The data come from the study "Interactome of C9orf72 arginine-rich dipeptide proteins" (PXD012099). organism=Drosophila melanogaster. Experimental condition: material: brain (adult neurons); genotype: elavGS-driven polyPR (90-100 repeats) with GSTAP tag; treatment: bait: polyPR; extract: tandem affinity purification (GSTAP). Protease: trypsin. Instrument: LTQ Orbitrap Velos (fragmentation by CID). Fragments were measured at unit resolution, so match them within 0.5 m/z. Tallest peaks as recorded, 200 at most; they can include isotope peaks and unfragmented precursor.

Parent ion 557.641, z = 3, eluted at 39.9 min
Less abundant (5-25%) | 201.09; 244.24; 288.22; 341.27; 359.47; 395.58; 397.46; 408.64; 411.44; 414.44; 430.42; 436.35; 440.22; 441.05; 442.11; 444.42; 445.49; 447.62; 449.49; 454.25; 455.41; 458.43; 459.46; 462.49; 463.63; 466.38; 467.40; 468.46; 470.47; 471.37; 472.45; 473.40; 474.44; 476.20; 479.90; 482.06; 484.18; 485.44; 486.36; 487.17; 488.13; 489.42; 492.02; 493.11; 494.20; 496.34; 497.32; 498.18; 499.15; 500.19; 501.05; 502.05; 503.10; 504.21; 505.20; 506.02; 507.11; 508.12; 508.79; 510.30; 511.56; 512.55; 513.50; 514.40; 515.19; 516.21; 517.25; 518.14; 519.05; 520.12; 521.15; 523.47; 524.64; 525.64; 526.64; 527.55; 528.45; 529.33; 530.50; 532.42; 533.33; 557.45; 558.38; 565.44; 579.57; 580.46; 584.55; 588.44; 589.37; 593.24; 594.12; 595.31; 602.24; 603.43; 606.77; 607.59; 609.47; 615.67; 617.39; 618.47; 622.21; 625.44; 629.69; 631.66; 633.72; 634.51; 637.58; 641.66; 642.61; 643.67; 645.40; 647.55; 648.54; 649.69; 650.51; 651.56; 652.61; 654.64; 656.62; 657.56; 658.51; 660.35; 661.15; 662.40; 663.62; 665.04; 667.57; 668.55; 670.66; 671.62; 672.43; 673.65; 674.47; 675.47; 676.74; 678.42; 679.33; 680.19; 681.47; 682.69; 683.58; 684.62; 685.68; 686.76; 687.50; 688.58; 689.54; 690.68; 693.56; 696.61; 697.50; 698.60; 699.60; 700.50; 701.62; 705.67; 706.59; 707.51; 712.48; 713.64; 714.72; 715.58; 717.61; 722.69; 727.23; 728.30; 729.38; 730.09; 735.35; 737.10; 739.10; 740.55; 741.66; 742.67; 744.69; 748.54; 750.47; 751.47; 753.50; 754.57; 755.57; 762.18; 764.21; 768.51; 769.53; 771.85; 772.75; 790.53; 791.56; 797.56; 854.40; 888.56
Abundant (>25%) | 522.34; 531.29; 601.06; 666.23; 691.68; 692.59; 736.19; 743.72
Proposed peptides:
1. KGLD[Carbamidomethyl]PEALTGKYPPK | 0.25
2. KGLDPE[Carbamidomethyl]ALTGKYPPK | 0.05
3. K[Carbamidomethyl]GLDPEALTGKYPPK | 0.05
Ions assigned (first sequence):
ion	m/z
y2	244.24
y3	341.27
b4	471.37
y9++	488.13
y11++	601.06
y6	689.54
b6	697.50
b13++	714.72
y13++	743.72
b7	768.51
b7 isotope	769.53
y7	790.53
y7 isotope	791.56